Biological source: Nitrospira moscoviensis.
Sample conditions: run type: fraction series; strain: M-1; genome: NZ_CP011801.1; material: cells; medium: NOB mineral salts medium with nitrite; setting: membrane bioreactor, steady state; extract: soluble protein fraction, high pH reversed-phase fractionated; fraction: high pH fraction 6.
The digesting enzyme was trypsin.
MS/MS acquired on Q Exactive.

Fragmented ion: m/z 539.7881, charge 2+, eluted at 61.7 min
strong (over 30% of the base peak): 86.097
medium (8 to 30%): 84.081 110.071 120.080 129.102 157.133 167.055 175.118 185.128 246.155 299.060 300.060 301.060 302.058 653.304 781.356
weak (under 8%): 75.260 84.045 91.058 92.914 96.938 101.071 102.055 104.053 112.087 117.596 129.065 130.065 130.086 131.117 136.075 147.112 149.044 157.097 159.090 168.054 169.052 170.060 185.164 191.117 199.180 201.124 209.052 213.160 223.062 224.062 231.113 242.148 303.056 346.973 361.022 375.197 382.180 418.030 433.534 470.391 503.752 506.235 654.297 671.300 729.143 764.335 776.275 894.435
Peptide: ALIQFMEAR
Confidence: almost certain
Modified residues: none | Formula: C48H79N13O13S | Monoisotopic mass: 1077.5641 Da | Error: -2.3 ppm | Share of listed intensity explained: 55% | Bonds covered: 7 of 8 | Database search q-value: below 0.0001 | Protein: Uncharacterized protein (NITMOv2_4416, A0A0K2GIM4) | Taxon: Nitrospira moscoviensis | Measured neutral mass: 1077.562 Da | Order taken from the database: A1-L2
Identified fragments: 84.045 immonium E-H2O | 86.097 immonium L/I | 101.071 immonium Q | 102.055 immonium E | 104.053 immonium M | 112.087 immonium R-NH3 | 120.080 immonium F | 157.133 a2 | 175.118 y1 | 185.128 b2 | 242.148 int. IQ | 246.155 y2 | 375.197 y3 | 382.180 y6-H2O^2 | 506.235 y4 | 653.304 y5 | 764.335 y6-NH3 | 781.356 y6 | 894.435 y7